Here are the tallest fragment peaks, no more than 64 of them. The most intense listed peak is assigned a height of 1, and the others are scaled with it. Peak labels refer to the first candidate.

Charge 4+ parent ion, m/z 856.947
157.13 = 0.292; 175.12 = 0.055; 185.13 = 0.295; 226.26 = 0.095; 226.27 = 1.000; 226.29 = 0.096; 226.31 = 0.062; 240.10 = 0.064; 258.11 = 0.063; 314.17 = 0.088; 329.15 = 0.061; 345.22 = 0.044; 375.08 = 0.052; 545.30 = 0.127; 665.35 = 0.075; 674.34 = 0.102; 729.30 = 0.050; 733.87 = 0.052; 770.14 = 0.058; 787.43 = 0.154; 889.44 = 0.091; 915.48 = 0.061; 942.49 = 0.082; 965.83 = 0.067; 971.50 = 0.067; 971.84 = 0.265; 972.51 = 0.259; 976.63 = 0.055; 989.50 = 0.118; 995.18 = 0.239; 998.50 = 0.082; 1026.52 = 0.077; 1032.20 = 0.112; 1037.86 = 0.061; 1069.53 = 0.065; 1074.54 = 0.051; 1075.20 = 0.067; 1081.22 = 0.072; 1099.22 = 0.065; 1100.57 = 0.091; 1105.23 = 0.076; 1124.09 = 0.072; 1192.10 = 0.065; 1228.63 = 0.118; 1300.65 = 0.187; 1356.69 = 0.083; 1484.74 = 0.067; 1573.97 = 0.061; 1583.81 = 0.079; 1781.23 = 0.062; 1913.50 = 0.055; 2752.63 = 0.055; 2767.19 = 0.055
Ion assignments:
- y1, 175.12
- y3, 345.22
- y5, 545.30
- y6, 674.34
- y7, 787.43
- y8, 915.48
- y9, 972.51
- y10, 1100.57
- y11, 1228.63
- y12, 1356.69
- y13, 1484.74
- y14, 1583.81
- y16²⁺, 889.44
- y21²⁺, 1192.10
- y25³⁺, 942.49
- y26³⁺, 971.50
- y27³⁺, 995.18
- y28³⁺, 1037.86
- b2, 185.13
- b3, 314.17
- y13-H2O²⁺, 733.87
- b19-NH3²⁺, 1026.52
- a2, 157.13
- int EQ-H2O, 240.10
- int EQ, 258.11
- int AEQ, 329.15
Top hit: LAEQASLLSEHVQQLGHVQQQQGQLEAEVAR - 99%
Modifications: none; Elemental formula: C145H238N46O50; Share of listed intensity explained: 48%; Bond coverage: 19 of 30; Protein: Kinesin motor domain-containing protein (CHLRE_13g588600v5, A0A2K3D0X3); Species: Chlamydomonas reinhardtii

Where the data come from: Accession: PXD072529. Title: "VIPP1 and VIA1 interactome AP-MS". The study's record names Synechocystis sp. PCC 6803 and Chlamydomonas reinhardtii. Sample conditions: extract: co-immunoprecipitation eluate, in-gel trypsin digest. Digestion was done with trypsin. Fragmentation mode: HCD.